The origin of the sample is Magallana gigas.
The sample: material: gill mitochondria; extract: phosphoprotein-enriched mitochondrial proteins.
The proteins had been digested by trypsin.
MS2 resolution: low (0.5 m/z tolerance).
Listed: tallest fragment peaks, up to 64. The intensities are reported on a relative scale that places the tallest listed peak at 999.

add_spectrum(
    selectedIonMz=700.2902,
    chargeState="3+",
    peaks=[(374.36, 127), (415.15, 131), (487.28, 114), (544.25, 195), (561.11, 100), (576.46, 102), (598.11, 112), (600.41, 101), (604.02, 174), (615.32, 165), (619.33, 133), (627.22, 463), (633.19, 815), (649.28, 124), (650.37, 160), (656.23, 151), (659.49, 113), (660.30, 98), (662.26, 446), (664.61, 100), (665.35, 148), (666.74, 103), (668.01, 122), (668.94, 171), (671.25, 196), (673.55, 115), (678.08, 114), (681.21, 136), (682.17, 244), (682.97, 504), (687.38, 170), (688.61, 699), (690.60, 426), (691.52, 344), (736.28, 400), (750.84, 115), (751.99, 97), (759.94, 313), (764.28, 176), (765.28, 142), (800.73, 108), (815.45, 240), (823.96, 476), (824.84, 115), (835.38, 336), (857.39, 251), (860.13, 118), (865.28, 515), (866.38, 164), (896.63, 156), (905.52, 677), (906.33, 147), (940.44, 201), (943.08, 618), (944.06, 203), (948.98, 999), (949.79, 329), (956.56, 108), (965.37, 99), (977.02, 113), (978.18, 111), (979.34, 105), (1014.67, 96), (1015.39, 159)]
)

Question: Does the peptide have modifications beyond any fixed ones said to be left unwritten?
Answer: Reportable modification: yes; carbamidomethylation on C9.

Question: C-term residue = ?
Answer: Lysine, written K.

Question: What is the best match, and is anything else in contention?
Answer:
* DSSYQDHQC(+57.02)ITDMHSFK (99%)

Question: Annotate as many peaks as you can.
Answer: y5+ at 649.28 | y6+ +D at 764.28 | y7+ +T at 865.28 | y12++ at 759.94 | y13++ +Q at 823.96 | y14++ +Y at 905.52 | y15++ +S at 948.98 | y15+++ at 633.19 | y16+++ +S at 662.26 | b14++ at 860.13 | b16++ +SF at 977.02 | y7+ isotope at 866.38

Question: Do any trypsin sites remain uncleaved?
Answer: Missed cleavages: none.

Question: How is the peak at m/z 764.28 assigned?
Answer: m/z 764.28 is y6+: the last 6 residues (DMHSFK), charge 1+.

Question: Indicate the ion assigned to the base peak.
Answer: The ion observed at m/z 948.98 is y15++. It represents the last 15 residues (SYQDHQCITDMHSFK), charge 2+.

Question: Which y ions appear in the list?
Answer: y5, y6, y7, y12, y13, y14, y15 and y16.